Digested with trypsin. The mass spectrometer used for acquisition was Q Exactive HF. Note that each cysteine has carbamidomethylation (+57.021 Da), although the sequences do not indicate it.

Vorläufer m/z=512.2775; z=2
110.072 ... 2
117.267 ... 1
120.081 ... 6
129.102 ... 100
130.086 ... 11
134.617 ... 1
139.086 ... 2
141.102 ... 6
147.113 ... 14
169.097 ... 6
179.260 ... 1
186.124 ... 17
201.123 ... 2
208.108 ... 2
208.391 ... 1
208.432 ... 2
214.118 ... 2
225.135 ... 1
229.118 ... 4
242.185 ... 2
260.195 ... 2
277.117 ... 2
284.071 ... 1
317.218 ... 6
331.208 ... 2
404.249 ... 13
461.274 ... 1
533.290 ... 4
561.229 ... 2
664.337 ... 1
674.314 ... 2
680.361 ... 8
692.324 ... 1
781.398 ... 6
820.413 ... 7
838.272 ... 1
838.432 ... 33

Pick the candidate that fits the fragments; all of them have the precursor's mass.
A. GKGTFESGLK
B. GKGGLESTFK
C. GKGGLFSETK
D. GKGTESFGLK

The answer is A. Matched b and y ions per candidate: 9 for A, 4 for B, 4 for C and 7 for D.

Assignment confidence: high, 99%
Fragment matches: 120.081: immonium F, 129.102: y1-H2O, 130.086: y1-NH3, 147.113: y1, 169.097: b2-NH3, 186.124: b2, 225.135: b3-H2O, 242.185: y2-H2O, 260.195: y2, 277.117: FE internal, 317.218: y3, 404.249: y4, 533.290: y5, 680.361: y6, 781.398: y7, 820.413: y8-H2O, 838.432: y8